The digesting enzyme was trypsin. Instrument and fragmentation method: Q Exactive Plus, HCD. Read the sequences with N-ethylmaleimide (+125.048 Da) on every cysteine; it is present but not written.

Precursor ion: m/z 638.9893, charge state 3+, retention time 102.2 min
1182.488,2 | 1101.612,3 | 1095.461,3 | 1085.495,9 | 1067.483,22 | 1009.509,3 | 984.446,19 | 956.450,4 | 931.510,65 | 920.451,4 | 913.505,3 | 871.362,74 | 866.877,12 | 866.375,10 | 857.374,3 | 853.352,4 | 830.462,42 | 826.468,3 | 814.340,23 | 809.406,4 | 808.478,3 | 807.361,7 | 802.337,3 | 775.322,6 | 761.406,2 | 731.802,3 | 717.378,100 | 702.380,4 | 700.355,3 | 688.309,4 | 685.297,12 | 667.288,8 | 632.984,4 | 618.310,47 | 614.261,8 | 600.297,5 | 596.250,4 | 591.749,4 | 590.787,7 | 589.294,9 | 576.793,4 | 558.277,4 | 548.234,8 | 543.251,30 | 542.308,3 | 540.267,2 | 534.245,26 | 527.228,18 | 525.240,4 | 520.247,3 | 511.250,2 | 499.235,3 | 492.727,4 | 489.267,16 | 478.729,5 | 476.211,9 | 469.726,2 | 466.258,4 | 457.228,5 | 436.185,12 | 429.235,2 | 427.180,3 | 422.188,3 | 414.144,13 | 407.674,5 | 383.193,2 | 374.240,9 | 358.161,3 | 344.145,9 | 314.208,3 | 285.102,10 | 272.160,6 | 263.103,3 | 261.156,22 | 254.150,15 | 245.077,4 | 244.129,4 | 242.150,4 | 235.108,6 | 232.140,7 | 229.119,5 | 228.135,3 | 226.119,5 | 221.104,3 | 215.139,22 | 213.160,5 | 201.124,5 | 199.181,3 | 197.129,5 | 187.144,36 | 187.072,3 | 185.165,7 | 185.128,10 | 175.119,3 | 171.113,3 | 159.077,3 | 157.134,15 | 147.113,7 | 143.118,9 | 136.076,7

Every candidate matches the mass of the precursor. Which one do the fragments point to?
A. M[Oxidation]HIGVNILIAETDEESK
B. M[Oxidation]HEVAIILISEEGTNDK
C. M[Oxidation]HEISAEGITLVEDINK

Answer: C

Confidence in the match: secure
Explained peaks: y1 at 147.11, y2 at 261.16, y3 at 374.24, y4 at 489.27, y5 at 618.31, y6 at 717.38, y7 at 830.46, y8 at 931.51, y8²⁺ at 466.26, y10 at 1101.61, b2 at 285.10, b3 at 414.14, b4 at 527.23, b5 at 614.26, b6 at 685.30, b7 at 814.34, b7²⁺ at 407.67, b8 at 871.36, b8²⁺ at 436.19, b9 at 984.45, b9²⁺ at 492.73, b10 at 1085.50, b10²⁺ at 543.25, y2-NH3 at 244.13, y5-H2O at 600.30, y6-NH3 at 700.36, y8-H2O at 913.51, y10-H2O²⁺ at 542.31, b2-CH4SO at 221.10, b5-H2O at 596.25, b6-H2O at 667.29, b8-CH4SO at 807.36, b8-H2O at 853.35, b8-H2O²⁺ at 427.18, b9-CH4SO at 920.45, b10-H2O at 1067.48, b10-H2O²⁺ at 534.25, b11-H2O²⁺ at 590.79, a4 at 499.24, a9 at 956.45, prec-H2O³⁺ at 632.98, int GI-CO at 143.12, int SA at 159.08, int GI at 171.11, int LV-CO at 185.17, int EG at 187.07, int IT-CO at 187.14, int IT-H2O at 197.13, int IS at 201.12, int LV at 213.16, int IT at 215.14, int IN at 228.14, int VE at 229.12, int ED at 245.08, int ISA-H2O at 254.15, int ISA at 272.16, int TLV at 314.21, int VED at 344.15, int EDI at 358.16, int LVED at 457.23